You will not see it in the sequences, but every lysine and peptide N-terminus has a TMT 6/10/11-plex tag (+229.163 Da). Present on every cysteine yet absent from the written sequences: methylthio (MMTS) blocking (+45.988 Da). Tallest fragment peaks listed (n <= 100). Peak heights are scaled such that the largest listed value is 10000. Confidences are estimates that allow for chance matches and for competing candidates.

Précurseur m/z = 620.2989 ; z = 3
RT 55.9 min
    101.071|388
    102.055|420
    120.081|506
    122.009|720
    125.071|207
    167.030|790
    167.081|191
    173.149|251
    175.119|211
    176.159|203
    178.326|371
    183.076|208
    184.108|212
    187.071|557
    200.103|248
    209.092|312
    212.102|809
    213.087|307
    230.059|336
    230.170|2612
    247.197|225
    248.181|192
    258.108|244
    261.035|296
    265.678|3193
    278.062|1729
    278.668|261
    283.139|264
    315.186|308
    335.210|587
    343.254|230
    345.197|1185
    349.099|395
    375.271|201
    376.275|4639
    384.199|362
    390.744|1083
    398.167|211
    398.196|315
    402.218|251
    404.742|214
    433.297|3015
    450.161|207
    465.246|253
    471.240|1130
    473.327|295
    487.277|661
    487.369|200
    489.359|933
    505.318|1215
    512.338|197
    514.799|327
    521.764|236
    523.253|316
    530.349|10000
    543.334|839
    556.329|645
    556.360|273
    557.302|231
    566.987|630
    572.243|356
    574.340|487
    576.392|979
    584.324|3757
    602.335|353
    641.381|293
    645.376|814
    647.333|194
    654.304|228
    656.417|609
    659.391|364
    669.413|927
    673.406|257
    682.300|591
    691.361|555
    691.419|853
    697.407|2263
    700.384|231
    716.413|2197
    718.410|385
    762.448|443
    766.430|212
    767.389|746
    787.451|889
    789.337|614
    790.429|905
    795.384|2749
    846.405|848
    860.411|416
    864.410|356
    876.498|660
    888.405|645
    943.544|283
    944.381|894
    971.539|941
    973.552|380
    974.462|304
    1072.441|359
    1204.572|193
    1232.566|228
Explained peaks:
101.07,immonium Q
102.06,immonium E
187.07,internal GE
200.10,internal QA
230.17,whole tag
258.11,internal AGE
265.68,y3(2+)
278.06,internal CQ
345.20,b1
349.10,internal CQA
376.28,y1
402.22,b2
433.30,y2
471.24,b3-H3PO4
512.34,y3-H2O
530.35,y3
584.32,b4-H3PO4
641.38,y4-H2O
654.30,a4
659.39,y4
682.30,b4
697.41,b5-H3PO4
716.41,y5
767.39,a5
787.45,y6
795.38,b5
846.41,b6-H3PO4
944.38,b6
974.46,b7-H3PO4
1072.44,b7
Peptide candidates:
* DGS[Phospho]LICQAGEPGK [0.99]
PTMs: phosphorylation on S3
Monoisotopic mass: 1857.8772 Da
Error: -1.2 ppm
Intensity explained: 60%
Source protein: Myomesin 2 (Myom2, Q14BI5)
Position in protein: 190-202
Stretches of unproven order: S3-L4

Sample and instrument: Organism of origin: Mus musculus. The sample: strain: C57BL/6J; material: quadriceps muscle; extract: TiO2 phosphopeptide enrichment (acetyl-lysine flow-through); sex: female; mixed groups: young, aged, aged + Corylin, pooled reference. Proteins were subjected to digestion with trypsin. The instrument used was Orbitrap Fusion Lumos.